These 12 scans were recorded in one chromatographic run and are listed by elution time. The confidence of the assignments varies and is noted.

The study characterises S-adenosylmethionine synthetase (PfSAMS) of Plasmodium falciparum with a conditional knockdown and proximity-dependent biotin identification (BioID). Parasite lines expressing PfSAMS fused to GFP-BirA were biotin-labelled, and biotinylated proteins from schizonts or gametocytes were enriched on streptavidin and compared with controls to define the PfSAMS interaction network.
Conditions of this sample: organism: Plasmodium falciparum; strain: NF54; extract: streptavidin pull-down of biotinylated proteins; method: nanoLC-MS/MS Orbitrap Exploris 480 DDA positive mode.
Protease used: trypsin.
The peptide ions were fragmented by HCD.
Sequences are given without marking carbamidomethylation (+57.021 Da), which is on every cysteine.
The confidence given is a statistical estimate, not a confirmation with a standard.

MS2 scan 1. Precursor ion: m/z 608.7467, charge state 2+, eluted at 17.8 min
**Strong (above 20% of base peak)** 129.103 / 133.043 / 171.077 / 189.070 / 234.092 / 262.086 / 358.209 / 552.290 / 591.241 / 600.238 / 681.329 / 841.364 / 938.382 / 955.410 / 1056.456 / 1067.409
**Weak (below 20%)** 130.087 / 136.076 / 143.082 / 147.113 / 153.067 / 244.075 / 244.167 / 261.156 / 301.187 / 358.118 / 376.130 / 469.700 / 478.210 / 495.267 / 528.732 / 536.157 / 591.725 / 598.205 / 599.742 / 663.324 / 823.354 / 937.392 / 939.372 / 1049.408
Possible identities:
#1 CTNCEGHGGPK - 0.99
Modifications: only the fixed ones | Matched intensity: 79% | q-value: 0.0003 | Precursor neutral mass: 1215.479 Da
Marked peaks: y1-H2O+ at 129.103; y1-NH3+ at 130.087; a1+ at 133.043; y1+ at 147.113; a2+ at 234.092; b2-H2O+ at 244.075; y2+ at 244.167; b2+ at 262.086; y3+ at 301.187; b3-H2O+ at 358.118; y4+ at 358.209; b3+ at 376.130; y9++ at 478.210; y5+ at 495.267; y10++ at 528.732; b4+ at 536.157; y6+ at 552.290; parent-H2O++ at 599.742; parent-NH3++ at 600.238; y7-H2O+ at 663.324; y7+ at 681.329; y8-H2O+ at 823.354; y8+ at 841.364; y9-H2O+ at 937.392; y9-NH3+ at 938.382; y9+ at 955.410; y10+ at 1056.456

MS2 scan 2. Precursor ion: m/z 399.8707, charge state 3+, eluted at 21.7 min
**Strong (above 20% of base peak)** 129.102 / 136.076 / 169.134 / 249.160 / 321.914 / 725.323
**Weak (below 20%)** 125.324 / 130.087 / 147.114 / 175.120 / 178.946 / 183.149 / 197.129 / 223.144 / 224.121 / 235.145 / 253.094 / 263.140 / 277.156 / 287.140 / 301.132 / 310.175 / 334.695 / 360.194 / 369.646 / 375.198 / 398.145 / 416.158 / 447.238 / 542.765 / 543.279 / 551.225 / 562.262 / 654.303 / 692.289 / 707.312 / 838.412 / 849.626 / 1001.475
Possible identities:
#1 PVYIYDHYK - 0.99
Modifications: none | Matched intensity: 77% | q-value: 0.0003 | Precursor neutral mass: 1196.590 Da
Marked peaks: y1-H2O+ at 129.102; y1-NH3+ at 130.087; immonium Y at 136.076; y1+ at 147.114; a2+ at 169.134; b2+ at 197.129; y3++ at 224.121; internal VY-CO at 235.145; internal YI-CO at 249.160; internal DH at 253.094; internal VY at 263.140; internal YI at 277.156; internal HY at 301.132; y2+ at 310.175; b3+ at 360.194; internal YDH at 416.158; y3+ at 447.238; y4+ at 562.262; y5-H2O+ at 707.312; y5+ at 725.323; y6+ at 838.412; y7+ at 1001.475

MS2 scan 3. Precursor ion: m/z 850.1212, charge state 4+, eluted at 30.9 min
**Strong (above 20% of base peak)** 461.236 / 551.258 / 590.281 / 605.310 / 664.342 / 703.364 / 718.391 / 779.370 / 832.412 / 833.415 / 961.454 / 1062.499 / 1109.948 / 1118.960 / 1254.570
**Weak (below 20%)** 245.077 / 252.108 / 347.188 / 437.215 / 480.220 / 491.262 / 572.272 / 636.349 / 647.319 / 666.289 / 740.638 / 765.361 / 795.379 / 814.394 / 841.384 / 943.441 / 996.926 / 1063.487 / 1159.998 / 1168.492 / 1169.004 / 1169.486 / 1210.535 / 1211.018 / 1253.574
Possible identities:
#1 EDNEEDDNKTDHPK[Biotin]VEDVTEELENAEK - 0.20
#2 EDNEEDDNK[Biotin]TDHPKVEDVTEELENAEK - 0.20
Localization is not certain.
Precursor neutral mass: 3396.456 Da
Marked peaks (top candidate): b2+ at 245.077; y3+ at 347.188; y4+ at 461.236; y5-H2O+ at 572.272; y5+ at 590.281; y6+ at 703.364; internal PK[Biotin]VED at 795.379; y7-H2O+ at 814.394; y7+ at 832.412; y8-H2O+ at 943.441; y8+ at 961.454; b15++ at 996.926; y9+ at 1062.499; b17-H2O++ at 1109.948; b17++ at 1118.960; b18-NH3++ at 1159.998; b18++ at 1168.492; b18++ M+1 at 1169.004

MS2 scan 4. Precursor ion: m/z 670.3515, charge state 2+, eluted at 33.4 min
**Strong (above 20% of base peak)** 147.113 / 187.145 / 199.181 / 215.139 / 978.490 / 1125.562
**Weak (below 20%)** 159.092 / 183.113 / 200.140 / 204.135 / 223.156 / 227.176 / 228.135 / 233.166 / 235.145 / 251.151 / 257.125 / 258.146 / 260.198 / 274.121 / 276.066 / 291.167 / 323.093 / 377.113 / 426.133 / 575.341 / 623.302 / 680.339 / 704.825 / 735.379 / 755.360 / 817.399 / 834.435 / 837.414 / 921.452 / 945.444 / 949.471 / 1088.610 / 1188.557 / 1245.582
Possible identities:
#1 TIFGSVCSIDLK - 0.99
Modifications: only the fixed ones | Matched intensity: 43% | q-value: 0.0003 | Precursor neutral mass: 1338.688 Da
Marked peaks: y1+ at 147.113; a2+ at 187.145; b2+ at 215.139; y2+ at 260.198; y5+ at 575.341; y6+ at 735.379; y7+ at 834.435; y9+ at 978.490; y10+ at 1125.562

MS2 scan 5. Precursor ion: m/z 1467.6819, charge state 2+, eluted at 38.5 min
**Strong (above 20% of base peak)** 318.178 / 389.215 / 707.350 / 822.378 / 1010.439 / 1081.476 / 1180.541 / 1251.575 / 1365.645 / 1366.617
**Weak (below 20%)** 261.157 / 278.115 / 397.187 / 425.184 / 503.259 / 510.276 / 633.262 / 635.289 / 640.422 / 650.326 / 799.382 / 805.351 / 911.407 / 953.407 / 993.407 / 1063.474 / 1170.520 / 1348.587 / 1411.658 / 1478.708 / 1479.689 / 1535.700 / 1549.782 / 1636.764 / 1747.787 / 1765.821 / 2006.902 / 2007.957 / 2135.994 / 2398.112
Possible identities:
#1 GYGFINFENQQSAINAVAGMN[Deamidated]GFNAGNK - 0.99
Modifications: deamidation on N21 | Matched intensity: 83% | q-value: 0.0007 | Precursor neutral mass: 2933.349 Da
Marked peaks: y2+ at 261.157; b3+ at 278.115; y3+ at 318.178; y4+ at 389.215; a4+ at 397.187; b4+ at 425.184; y5+ at 503.259; b6-NH3+ at 635.289; y6+ at 650.326; y7+ at 707.350; b7+ at 799.382; y8-NH3+ at 805.351; y8+ at 822.378; b8-NH3+ at 911.407; y9+ at 953.407; y10-NH3+ at 993.407; y10+ at 1010.439; y11+ at 1081.476; b10+ at 1170.520; y12+ at 1180.541; y13+ at 1251.575; y14-NH3+ at 1348.587; y14+ at 1365.645; y15+ at 1478.708; y17+ at 1636.764; y18-NH3+ at 1747.787; y21+ at 2135.994

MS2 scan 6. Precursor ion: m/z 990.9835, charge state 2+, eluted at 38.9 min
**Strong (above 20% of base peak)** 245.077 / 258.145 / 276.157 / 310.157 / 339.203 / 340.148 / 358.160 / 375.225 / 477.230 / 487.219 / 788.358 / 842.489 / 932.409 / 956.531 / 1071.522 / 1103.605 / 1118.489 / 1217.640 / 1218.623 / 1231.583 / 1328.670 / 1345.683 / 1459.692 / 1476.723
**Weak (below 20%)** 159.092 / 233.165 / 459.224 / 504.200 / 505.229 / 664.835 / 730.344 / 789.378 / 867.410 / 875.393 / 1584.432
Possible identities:
#1 EDLFMQNFNK[Biotin]IVEK - 0.90
Modifications: biotinylation on K10 | Matched intensity: 66% | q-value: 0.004 | Precursor neutral mass: 1979.952 Da
Marked peaks: b2+ at 245.077; y2-H2O+ at 258.145; y2+ at 276.157; b3-H2O+ at 340.148; b3+ at 358.160; y3+ at 375.225; b4-H2O+ at 487.219; b4+ at 505.229; y9-NH3++ at 664.835; y10-NH3++ at 730.344; y5+ at 842.489; y6+ at 956.531; y7+ at 1103.605; y8+ at 1217.640; y9-NH3+ at 1328.670; y9+ at 1345.683; y10-NH3+ at 1459.692; y10+ at 1476.723

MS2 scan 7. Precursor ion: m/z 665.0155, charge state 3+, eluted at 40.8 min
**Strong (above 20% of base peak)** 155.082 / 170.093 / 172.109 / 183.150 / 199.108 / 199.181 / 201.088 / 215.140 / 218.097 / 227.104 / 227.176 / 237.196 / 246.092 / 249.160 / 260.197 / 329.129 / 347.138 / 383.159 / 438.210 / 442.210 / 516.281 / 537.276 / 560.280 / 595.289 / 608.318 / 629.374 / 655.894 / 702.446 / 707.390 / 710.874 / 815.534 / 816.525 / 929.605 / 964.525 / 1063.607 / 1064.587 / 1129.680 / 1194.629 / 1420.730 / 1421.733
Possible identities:
#1 NMTIIPEMVGSIVAVHN[Ammonia-loss]GK - 0.70
Precursor neutral mass: 1992.025 Da
Marked peaks: a2+ at 218.097; b2+ at 246.092; b3-H2O+ at 329.129; b3+ at 347.138; y4+ at 438.210; b4-H2O+ at 442.210; y5+ at 537.276; y6+ at 608.318; y7+ at 707.390; y14++ at 710.874; y10+ at 964.525; y11+ at 1063.607; y12+ at 1194.629; y14+ at 1420.730; y14+ M+1 at 1421.733

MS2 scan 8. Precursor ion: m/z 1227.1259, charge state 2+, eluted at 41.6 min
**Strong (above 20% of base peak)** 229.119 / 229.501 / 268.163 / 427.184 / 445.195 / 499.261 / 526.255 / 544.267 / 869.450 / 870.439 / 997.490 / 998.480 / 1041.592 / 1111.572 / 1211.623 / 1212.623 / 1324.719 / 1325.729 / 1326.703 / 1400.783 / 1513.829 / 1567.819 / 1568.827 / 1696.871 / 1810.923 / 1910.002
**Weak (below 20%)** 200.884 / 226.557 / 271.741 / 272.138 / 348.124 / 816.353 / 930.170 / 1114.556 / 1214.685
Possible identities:
#1 VEESVVNQGWITLQEAGIN[Ammonia-loss]LDR - 0.60
Precursor neutral mass: 2452.237 Da
Marked peaks: b2+ at 229.119; y2-H2O+ at 272.138; b4-H2O+ at 427.184; b4+ at 445.195; b5-H2O+ at 526.255; b5+ at 544.267; y8+ at 870.439; y9+ at 998.480; y10+ at 1111.572; y11+ at 1212.623; y12+ at 1325.729; y14+ at 1568.827; y15+ at 1696.871; y16+ at 1810.923; y17+ at 1910.002

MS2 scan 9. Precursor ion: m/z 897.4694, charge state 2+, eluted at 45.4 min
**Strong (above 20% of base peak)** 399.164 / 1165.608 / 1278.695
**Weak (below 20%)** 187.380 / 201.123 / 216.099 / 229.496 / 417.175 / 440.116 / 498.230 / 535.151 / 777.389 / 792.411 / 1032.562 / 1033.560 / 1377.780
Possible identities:
#1 SNNTVLPYLPMLFER - 0.90
Modifications: none | Matched intensity: 78% | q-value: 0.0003 | Precursor neutral mass: 1792.924 Da
Marked peaks: internal TV at 201.123; internal NT at 216.099; b4-H2O+ at 399.164; b4+ at 417.175; b5-H2O+ at 498.230; y6+ at 792.411; y9+ at 1165.608; y10+ at 1278.695

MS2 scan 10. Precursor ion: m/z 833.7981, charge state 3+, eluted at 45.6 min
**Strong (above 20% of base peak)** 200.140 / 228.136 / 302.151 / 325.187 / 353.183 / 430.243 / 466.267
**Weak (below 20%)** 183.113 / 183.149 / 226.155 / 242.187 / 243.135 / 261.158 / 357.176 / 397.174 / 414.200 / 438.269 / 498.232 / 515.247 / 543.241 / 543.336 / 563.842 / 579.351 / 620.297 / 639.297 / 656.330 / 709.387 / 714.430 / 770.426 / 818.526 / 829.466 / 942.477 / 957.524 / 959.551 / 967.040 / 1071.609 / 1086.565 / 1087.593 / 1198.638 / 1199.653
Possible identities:
#1 NIEPINNQDLFIKPFIDILNK as its M+1 isotope - 0.55
Precursor neutral mass: 2498.372 Da (M+1 peak)
Marked peaks: a2+ at 200.140; b2+ at 228.136; y2+ at 261.158; internal PIN at 325.187; b3+ at 357.176; b13++ at 770.426; y16-H2O++ at 957.524; y8+ at 959.551; y18++ at 1071.609

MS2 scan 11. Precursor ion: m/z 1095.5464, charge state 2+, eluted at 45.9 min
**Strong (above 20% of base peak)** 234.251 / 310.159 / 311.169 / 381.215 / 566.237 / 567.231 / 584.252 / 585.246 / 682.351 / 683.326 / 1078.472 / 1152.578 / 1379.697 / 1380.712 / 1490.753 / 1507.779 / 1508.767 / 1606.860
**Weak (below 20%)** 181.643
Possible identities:
#1 NDK[Biotin]VQNLEDIISDVSFK - 0.40
Precursor neutral mass: 2189.078 Da
Marked peaks: y3+ at 381.215; b3-H2O+ at 566.237; b3-NH3+ at 567.231; b3+ at 584.252; y6+ at 682.351; b4+ at 683.326; y10+ at 1152.578; y12+ at 1379.697; y12+ M+1 at 1380.712; b11-H2O+ at 1490.753; y13+ at 1507.779; b11+ at 1508.767; y14+ at 1606.860

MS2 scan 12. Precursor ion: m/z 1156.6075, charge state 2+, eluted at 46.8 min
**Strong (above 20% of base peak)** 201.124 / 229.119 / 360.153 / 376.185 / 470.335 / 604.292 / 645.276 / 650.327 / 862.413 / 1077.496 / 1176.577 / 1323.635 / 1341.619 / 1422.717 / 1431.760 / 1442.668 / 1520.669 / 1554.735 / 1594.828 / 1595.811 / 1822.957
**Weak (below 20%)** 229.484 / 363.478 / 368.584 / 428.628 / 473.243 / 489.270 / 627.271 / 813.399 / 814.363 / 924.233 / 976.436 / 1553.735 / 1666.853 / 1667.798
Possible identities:
#1 DIFLDIYSNLQNQYNPLLK as its M+1 isotope - 0.90
Modifications: none | Matched intensity: 42% | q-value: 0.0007 | Precursor neutral mass: 2311.200 Da (M+1 peak)
Marked peaks: a2+ at 201.124; b2+ at 229.119; b3+ at 376.185; y4+ at 470.335; b4+ at 489.270; b5+ at 604.292; b10-H2O+ at 1176.577; y12+ at 1431.760; y13+ at 1594.828; y15+ at 1822.957